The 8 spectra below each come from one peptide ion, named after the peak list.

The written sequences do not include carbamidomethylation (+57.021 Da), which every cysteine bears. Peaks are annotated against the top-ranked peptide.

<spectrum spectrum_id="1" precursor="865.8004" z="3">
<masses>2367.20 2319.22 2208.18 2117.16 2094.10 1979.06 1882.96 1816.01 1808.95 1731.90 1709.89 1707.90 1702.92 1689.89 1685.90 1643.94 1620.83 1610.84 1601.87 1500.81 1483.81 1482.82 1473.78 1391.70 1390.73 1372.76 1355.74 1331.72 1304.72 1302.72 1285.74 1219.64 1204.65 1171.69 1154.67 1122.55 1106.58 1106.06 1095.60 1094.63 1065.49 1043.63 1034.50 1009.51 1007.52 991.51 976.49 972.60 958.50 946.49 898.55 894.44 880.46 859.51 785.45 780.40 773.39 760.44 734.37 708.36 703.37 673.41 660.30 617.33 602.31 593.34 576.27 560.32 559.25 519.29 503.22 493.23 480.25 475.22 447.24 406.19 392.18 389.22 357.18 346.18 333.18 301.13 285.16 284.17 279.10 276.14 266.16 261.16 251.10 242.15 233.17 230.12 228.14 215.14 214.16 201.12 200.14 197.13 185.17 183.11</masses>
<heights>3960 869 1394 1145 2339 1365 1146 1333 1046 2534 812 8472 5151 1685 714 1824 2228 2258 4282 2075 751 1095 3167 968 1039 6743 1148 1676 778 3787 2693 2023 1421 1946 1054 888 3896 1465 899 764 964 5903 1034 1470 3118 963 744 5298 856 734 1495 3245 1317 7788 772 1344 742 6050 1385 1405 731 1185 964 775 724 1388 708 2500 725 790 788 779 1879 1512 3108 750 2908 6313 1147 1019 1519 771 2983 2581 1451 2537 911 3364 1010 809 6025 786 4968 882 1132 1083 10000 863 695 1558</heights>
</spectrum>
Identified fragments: {"284.17": "y2 +HK", "447.24": "y3 +Y", "560.32": "y4 +L", "673.41": "y5 +L", "760.44": "y6 +S", "859.51": "y7 +V", "972.60": "y8 +I", "1043.63": "y9 +A", "1171.69": "y10 +Q", "1285.74": "y11 +N", "1372.76": "y12 +S", "1500.81": "y13 +Q", "1601.87": "y14 +T", "1702.92": "y15 +T", "1816.01": "y16 +L", "1979.06": "y17 +Y", "2094.10": "y18 +D", "261.16": "b2 +LF", "389.22": "b3 +Q", "617.33": "b5 +ID", "780.40": "b6 +Y", "266.16": "y2-18", "1154.67": "y10-17", "1355.74": "y12-17", "1482.82": "y13-18", "1483.81": "y13-17", "1685.90": "y15-17", "233.17": "a2", "183.11": "internal-SL-18", "197.13": "internal-LT-18", "201.12": "internal-SL", "214.16": "internal-QI-28", "215.14": "internal-LT", "230.12": "internal-TQ", "242.15": "internal-QI", "251.10": "internal-DY-28", "276.14": "internal-FQ", "279.10": "internal-DY", "301.13": "internal-YH", "357.18": "internal-QID", "392.18": "internal-IDY", "493.23": "internal-DYLT"}
Best match: LFQIDYLTTQSNQAIVSLLYHK
Reliability: 0.99
Alternatives: none
Molecular formula: C120H187N29O35
Precursor error: +1.9 ppm
Share of listed intensity explained: 50%
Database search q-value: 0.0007
Protein's organism: Enterobacter cloacae
Neutral mass: 2594.379 Da

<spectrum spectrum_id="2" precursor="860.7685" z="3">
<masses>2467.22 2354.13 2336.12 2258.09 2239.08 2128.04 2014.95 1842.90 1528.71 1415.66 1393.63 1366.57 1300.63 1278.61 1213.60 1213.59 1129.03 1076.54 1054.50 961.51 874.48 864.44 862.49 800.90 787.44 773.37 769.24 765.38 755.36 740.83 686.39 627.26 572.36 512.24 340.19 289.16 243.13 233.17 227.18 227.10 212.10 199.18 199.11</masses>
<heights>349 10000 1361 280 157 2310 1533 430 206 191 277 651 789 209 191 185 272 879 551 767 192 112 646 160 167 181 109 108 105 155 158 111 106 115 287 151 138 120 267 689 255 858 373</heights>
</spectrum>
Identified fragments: {"289.16": "y2 +NR", "572.36": "y5 +GLI", "686.39": "y6 +N", "787.44": "y7 +T", "874.48": "y8 +S", "961.51": "y9 +S", "1076.54": "y10 +D", "1213.59": "y11 +H", "1300.63": "y12 +S", "1415.66": "y13 +D", "1528.71": "y14 +I", "864.44": "y16^2+ +KA", "1842.90": "y17 +D", "2014.95": "y19 +GD", "2128.04": "y20 +L", "1129.03": "y21^2+ +E", "2354.13": "y22 +P", "2467.22": "y23 +L", "227.18": "b2 +IL", "2239.08": "y21-18", "2336.12": "y22-18", "199.18": "a2", "199.11": "internal-PE-28", "227.10": "internal-PE", "243.13": "internal-EL", "340.19": "internal-LPE", "627.26": "internal-PELGDD"}
Best match: ILPELGDDKAIDSHDSSTNGLINR
Reliability: 0.99
Alternatives: none
Molecular formula: C108H178N32O41
Precursor error: +0.4 ppm
Share of listed intensity explained: 85%
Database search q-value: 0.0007
Protein's organism: Enterobacter cloacae
Neutral mass: 2579.284 Da

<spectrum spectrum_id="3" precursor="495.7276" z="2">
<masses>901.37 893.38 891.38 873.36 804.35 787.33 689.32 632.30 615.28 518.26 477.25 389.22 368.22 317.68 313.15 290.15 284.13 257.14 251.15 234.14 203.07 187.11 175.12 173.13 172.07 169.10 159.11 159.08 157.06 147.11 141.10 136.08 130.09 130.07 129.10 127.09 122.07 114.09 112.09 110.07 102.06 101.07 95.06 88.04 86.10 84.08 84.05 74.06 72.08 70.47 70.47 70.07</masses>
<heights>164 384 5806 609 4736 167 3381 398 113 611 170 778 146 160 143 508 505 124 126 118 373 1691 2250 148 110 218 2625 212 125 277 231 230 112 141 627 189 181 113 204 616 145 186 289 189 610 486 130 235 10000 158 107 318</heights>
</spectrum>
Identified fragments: {"175.12": "y1 +R", "290.15": "y2 +D", "389.22": "y3 +V", "518.26": "y4 +E", "632.30": "y5 +N", "689.32": "y6 +G", "804.35": "y7 +D", "891.38": "y8 +S", "187.11": "b2 +VS", "615.28": "y5-17", "787.33": "y7-17", "873.36": "y8-18", "169.10": "b2-18", "284.13": "b3-18", "159.11": "a2", "172.07": "internal-GN", "203.07": "internal-SD", "72.08": "imm. V", "84.05": "imm. E-18", "88.04": "imm. D", "102.06": "imm. E", "112.09": "imm. R-17"}
Best match: VSDGNEVDR
Reliability: 0.99
Alternatives: none
Molecular formula: C38H63N13O18
Precursor error: -0.8 ppm
Share of listed intensity explained: 83%
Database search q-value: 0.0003
Neutral mass: 989.441 Da

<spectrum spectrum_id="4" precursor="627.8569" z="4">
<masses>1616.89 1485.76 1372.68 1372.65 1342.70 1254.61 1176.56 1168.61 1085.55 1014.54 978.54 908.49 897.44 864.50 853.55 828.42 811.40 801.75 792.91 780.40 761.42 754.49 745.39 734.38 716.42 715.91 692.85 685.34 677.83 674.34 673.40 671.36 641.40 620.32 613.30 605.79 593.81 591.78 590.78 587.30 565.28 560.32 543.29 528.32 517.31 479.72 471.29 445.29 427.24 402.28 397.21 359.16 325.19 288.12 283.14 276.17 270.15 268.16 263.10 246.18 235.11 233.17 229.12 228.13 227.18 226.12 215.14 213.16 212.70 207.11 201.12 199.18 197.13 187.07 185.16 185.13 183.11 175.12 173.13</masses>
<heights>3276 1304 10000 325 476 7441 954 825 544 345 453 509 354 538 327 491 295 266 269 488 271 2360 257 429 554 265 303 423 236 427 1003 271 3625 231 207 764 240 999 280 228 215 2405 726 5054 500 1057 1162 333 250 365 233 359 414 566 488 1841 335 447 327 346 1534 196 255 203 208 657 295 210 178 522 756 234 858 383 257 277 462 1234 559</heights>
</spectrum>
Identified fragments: {"246.18": "y2 +VK", "471.29": "y4 +PQ", "528.32": "y5 +G", "641.40": "y6 +L", "754.49": "y7 +L", "853.55": "y8 +V", "268.16": "b3 +AVP", "828.42": "b16^2+"}
Best match: AVPVAEFKDNIATADIVLLGPQVK
Reliability: 0.90
Alternatives: none
Molecular formula: C115H190N28O34
Precursor error: -0.6 ppm
Share of listed intensity explained: 20%
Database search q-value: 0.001
Neutral mass: 2507.398 Da

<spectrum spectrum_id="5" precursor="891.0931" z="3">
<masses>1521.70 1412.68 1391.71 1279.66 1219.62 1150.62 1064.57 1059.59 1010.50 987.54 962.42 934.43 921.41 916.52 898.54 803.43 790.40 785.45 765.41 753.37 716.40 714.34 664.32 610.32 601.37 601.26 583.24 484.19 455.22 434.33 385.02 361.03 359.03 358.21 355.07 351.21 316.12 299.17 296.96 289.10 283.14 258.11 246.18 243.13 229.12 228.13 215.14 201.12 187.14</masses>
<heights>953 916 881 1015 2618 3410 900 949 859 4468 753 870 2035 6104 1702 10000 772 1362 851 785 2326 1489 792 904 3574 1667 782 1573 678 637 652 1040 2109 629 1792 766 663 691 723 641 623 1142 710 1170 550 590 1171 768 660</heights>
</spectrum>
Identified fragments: {"246.18": "y2 +VK", "601.37": "y6", "716.40": "y7 +D", "803.43": "y8 +S", "916.52": "y9 +L", "987.54": "y10 +A", "1150.62": "y11 +Y", "1279.66": "y12 +E", "601.26": "b5", "714.34": "b6 +L", "934.43": "b8 +GY", "484.19": "b4-18", "583.24": "b5-18", "753.37": "b7-18", "201.12": "internal-LS", "299.17": "internal-QGL"}
Best match: EGEWVLGYSGWQEYALSDGQGLVK
Reliability: 0.90
Alternatives: none
Molecular formula: C122H175N29O39
Precursor error: -1.0 ppm
Share of listed intensity explained: 55%
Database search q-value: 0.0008
Protein's organism: Enterobacter cloacae
Neutral mass: 2670.257 Da

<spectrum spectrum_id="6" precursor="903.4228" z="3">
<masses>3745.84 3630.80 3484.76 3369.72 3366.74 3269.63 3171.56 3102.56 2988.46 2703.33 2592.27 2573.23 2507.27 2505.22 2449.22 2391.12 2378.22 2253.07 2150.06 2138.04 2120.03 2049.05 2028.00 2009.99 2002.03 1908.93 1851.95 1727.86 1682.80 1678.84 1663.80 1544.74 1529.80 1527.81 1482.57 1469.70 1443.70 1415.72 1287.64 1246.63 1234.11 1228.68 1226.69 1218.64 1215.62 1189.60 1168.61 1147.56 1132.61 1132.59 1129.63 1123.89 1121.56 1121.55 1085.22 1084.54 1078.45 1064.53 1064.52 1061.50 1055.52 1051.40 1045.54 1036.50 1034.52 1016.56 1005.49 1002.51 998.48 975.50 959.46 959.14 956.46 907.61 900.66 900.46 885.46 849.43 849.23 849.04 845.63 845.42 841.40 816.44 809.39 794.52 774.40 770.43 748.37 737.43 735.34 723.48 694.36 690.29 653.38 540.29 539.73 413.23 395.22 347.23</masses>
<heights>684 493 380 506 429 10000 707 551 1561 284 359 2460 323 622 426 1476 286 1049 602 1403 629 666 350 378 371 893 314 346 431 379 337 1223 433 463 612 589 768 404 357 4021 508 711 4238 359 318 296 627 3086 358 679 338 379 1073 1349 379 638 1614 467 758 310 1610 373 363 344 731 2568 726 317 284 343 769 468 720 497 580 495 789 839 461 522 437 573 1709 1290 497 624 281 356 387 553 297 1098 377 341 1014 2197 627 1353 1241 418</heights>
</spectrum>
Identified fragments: {"540.29": "y5", "653.38": "y6 +L", "816.44": "y7 +Y", "1016.56": "y9 +LS", "1129.63": "y10 +I", "1226.69": "y11 +P", "2120.03": "y19", "1051.40": "b9", "1482.57": "b13", "885.46": "y8-18"}
Best match: EVSCIDM[+15.9949]EASESQPILSYLPNGPR
Reliability: 0.90
Alternatives: none
Molecular formula: C114H182N30O42S2
Precursor error: -0.1 ppm
Share of listed intensity explained: 16%
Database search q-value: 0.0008
Protein's organism: Enterobacter cloacae
Neutral mass: 2707.247 Da

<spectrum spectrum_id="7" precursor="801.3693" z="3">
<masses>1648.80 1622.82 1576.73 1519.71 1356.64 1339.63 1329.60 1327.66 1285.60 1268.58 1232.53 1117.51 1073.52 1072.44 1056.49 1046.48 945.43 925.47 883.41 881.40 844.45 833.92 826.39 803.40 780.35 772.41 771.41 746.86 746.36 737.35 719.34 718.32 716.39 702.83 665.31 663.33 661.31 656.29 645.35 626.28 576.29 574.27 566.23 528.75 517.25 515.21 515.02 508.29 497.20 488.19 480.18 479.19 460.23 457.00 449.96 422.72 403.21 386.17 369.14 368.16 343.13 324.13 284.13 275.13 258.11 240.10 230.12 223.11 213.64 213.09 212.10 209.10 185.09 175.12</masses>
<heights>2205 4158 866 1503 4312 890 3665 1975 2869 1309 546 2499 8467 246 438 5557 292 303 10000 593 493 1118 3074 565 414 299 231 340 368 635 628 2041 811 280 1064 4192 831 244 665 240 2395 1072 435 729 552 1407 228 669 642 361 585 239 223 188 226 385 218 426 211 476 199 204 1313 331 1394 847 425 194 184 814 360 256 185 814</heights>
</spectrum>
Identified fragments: {"175.12": "y1 +R", "576.29": "y5", "663.33": "y6 +S", "826.39": "y7 +Y", "883.41": "y8 +G", "1046.48": "y9 +Y", "1117.51": "y10 +A", "1232.53": "y11 +D", "1329.60": "y12 +P", "665.31": "y12^2+", "508.29": "b4", "645.35": "b5 +H", "716.39": "b6 +A", "844.45": "b7 +Q", "422.72": "b7^2+", "1073.52": "b9 +ND", "1285.60": "b11 +PD", "1356.64": "b12 +A", "1519.71": "b13 +Y", "1576.73": "b14 +G", "656.29": "y12-18^2+", "1072.44": "y19-17^2+", "1056.49": "b9-17", "528.75": "b9-17^2+", "780.35": "b14-17^2+", "185.09": "internal-DP-28", "209.10": "internal-HA", "213.09": "internal-DP", "275.13": "internal-HH", "284.13": "internal-PDA", "517.25": "internal-LEHH"}
Best match: KLEHHAQNDPDAYGYSGALCR
Reliability: 0.99
Alternatives: none
Molecular formula: C102H152N32O34S
Precursor error: -0.4 ppm
Share of listed intensity explained: 67%
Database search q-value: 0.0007
Neutral mass: 2401.086 Da

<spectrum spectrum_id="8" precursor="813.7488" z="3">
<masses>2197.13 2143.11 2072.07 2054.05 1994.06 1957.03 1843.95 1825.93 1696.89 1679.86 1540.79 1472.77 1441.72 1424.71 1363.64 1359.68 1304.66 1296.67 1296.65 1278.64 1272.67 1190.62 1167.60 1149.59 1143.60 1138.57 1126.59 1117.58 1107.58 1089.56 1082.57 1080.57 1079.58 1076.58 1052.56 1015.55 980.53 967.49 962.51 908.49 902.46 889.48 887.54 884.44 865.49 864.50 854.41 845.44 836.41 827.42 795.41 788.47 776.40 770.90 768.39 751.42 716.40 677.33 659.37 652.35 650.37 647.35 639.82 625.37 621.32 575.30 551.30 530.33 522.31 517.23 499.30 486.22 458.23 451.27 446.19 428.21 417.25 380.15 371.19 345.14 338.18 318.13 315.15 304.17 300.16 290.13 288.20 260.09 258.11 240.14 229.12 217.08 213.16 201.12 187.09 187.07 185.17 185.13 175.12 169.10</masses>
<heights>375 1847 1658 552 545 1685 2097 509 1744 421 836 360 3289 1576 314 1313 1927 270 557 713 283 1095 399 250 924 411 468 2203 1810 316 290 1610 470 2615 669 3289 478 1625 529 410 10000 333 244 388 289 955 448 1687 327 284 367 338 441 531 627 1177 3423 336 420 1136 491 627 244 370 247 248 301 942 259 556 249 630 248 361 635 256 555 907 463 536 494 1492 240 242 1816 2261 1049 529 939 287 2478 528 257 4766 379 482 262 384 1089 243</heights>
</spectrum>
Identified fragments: {"175.12": "y1 +R", "288.20": "y2 +L", "417.25": "y3 +E", "530.33": "y4 +I", "659.37": "y5 +E", "716.40": "y6 +G", "845.44": "y7 +E", "902.46": "y8 +G", "1015.55": "y9 +L", "1143.60": "y10 +Q", "1359.68": "y12 +SE", "1472.77": "y13 +L", "1994.06": "y18", "318.13": "b2 +MW", "446.19": "b3 +Q", "517.23": "b4 +A", "967.49": "b8", "1080.57": "b9 +L", "1167.60": "b10 +S", "1296.65": "b11 +E", "1424.71": "b12 +Q", "827.42": "y7-18", "884.44": "y8-18", "1052.56": "y19-18^2+", "1149.59": "b10-18", "575.30": "b10-18^2+", "1278.64": "b11-18", "639.82": "b11-18^2+", "290.13": "a2", "185.13": "internal-AI", "187.07": "internal-GE", "201.12": "internal-IS", "217.08": "internal-SE", "258.11": "internal-EQ", "300.16": "internal-LGE", "315.15": "internal-WQ", "338.18": "internal-ISH", "345.14": "internal-SEQ", "371.19": "internal-EQL", "451.27": "internal-ISHL", "458.23": "internal-LSEQ"}
Best match: MWQAISHLLSEQLGEGEIELR
Reliability: 0.99
Alternatives: none
Molecular formula: C107H171N29O34S
Precursor error: -0.7 ppm
Share of listed intensity explained: 53%
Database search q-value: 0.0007
Neutral mass: 2438.225 Da

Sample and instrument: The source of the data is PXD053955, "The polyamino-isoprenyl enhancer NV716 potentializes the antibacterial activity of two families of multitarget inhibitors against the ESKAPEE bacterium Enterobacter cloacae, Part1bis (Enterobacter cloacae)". The sample was obtained from Enterobacter cloacae. Proteolysis was carried out with trypsin. For these measurements the instrument was Q Exactive Plus. Fragment m/z values are singly charged equivalents where a charge could be assigned, and as recorded otherwise.